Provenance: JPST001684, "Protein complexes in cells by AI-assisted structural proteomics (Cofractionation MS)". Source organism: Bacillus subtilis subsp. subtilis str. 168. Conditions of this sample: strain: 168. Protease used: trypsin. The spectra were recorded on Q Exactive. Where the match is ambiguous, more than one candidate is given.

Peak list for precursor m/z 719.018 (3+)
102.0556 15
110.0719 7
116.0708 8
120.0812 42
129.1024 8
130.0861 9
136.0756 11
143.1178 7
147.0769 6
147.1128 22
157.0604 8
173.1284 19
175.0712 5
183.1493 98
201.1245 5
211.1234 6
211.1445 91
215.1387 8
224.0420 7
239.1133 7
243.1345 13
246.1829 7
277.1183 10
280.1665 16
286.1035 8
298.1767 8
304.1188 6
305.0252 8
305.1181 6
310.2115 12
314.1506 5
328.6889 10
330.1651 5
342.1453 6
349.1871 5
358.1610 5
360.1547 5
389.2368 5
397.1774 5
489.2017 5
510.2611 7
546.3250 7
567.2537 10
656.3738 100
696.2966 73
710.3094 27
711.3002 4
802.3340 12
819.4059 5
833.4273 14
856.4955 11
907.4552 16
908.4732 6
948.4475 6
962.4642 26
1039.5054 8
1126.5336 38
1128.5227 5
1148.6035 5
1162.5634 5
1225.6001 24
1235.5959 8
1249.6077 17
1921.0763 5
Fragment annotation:
102.0556	Imm-E
110.0719	Imm-H
129.1024	y1-H2O
130.0861	y1-NH3
147.1128	y1
239.1133	b2
246.1829	y2
280.1665	internal PLS-H2O
298.1767	internal PLS
330.1651	internal SLE
358.1610	internal LED
389.2368	y3
397.1774	b7^2+
567.2537	b5
696.2966	b6
833.4273	y7
962.4642	y8
1162.5634	y10
1249.6077	y11
Top hit: HTVDNEPLSSLEDLTDE[Methyl]VK
Estimated probability: 80%
Lower-ranked matches: none of these (confidence 20%)
Precursor neutral mass: 2154.032 Da